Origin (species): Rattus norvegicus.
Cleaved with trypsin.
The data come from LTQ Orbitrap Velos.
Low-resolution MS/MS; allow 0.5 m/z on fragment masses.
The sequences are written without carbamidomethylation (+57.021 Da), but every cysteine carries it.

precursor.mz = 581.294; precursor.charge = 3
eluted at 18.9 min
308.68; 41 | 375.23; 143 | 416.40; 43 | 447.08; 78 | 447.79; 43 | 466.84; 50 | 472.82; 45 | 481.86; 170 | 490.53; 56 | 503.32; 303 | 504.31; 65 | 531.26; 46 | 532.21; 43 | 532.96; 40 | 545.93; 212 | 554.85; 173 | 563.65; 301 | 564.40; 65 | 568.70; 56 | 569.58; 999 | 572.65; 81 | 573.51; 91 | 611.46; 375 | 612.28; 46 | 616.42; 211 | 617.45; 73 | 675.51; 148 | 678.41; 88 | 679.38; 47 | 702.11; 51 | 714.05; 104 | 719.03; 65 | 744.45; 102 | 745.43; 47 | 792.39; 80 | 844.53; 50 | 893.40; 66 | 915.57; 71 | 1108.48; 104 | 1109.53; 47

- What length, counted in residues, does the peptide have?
  15 residues.

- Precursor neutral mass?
  1740.860 Da, found by subtracting 1.00728 from the m/z and multiplying the difference by 3.

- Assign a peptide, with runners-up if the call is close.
  EWGTHAQTSQIQSIR
Estimated confidence: firm, 99%

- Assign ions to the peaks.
  * 375.23 = y3+
* 503.32 = y4+
* 616.42 = y5+
* 308.68 = y5++
* 744.45 = y6+
* 416.40 = y7++
* 466.84 = y8++
* 714.05 = y13++
* 563.65 = b10++
* 915.57 = y8-NH3+
* 792.39 = b7-H2O+
* 893.40 = b8-H2O+
* 1108.48 = b10-H2O+
* 554.85 = b10-H2O++
* 675.51 = b12-H2O++
* 719.03 = b13-H2O++
* 611.46 = b11-H2O++ or b5+
* 504.31 = y4+ isotope
* 617.45 = y5+ isotope
* 745.43 = y6+ isotope